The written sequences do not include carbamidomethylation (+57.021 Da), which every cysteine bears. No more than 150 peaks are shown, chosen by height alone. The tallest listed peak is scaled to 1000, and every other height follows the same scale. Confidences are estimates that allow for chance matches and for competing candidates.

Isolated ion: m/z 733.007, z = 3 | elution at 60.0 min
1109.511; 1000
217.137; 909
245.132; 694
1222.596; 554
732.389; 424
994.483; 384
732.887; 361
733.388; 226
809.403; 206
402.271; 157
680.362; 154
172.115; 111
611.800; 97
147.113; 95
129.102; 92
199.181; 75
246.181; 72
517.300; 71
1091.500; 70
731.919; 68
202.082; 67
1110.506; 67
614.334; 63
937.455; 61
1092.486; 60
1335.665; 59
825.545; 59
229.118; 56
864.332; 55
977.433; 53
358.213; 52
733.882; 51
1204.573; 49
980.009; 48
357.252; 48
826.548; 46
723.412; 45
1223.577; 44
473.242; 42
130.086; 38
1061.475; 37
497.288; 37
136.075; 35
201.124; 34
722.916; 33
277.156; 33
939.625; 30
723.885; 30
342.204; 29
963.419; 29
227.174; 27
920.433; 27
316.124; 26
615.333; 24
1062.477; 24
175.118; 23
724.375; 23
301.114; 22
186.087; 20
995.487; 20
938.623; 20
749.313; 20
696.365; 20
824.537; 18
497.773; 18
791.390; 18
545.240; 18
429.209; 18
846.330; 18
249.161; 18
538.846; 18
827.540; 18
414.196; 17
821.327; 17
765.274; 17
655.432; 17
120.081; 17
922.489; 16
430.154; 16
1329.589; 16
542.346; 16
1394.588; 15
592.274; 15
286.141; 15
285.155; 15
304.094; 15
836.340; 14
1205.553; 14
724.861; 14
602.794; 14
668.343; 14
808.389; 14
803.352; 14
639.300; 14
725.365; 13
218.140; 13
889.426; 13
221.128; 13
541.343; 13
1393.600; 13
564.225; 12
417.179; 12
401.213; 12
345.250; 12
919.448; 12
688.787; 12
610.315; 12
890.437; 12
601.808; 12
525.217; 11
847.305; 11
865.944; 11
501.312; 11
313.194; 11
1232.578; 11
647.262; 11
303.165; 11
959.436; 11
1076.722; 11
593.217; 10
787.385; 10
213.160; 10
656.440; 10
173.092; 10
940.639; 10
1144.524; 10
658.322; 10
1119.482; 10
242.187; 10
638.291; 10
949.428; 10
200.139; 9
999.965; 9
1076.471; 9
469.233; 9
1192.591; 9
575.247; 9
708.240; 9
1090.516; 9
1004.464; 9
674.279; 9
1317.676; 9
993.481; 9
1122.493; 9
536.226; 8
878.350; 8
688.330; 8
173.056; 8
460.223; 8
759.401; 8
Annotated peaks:
ion	m/z
y1 +K	147.11
y3 +PL	357.25
y5 +PC	614.33
y7 +M(ox)Q	889.43
y8 +D	1004.46
y9 +G	1061.48
y12 +ANM(ox)	1393.60
b2 +SN	202.08
b3 +N	316.12
b4 +L	429.21
b5 +Y	592.27
y1-H2O	129.10
y1-NH3	130.09
y2-H2O	242.19
y12-CH4SO	1329.59
y12-NH3++	688.79
b5-NH3	575.25
b6-NH3	688.33
a4	401.21
imm. Y	136.08
y5 M+1	615.33
y7 M+1	890.44
y9 M+1	1062.48
ID: SNNLYLVANM(ox)GDM(ox)QPCPLK - 90%
Mods: oxidation on M10 and oxidation on M13
Monoisotopic mass: 2196.0013 Da
Explained intensity: 8%
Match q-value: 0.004
From protein: Biotinidase (A0A8C4ELY3)
Residues whose order the peaks leave open: S1-N2, L6-V7, A8-M10, M13-Q14, P15-C16, P17-L18
Looks chimeric with: MLIDGQEYDGVVK (2+, m/z 733.86): b2 245.13, y2 246.18, y3 345.25, y4 402.27, b4 473.24, y5 517.30, b6 658.32, y6 680.36, y7 809.40, y9 994.48, y10 1109.51, y11 1222.60

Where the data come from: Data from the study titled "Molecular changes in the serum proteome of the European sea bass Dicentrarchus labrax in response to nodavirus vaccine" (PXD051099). Biological source: Dicentrarchus labrax. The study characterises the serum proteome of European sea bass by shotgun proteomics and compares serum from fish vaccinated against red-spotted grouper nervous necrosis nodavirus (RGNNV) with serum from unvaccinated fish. Recorded for this sample: material: blood serum. Proteins were digested with trypsin. MS/MS acquired on Orbitrap Exploris 480.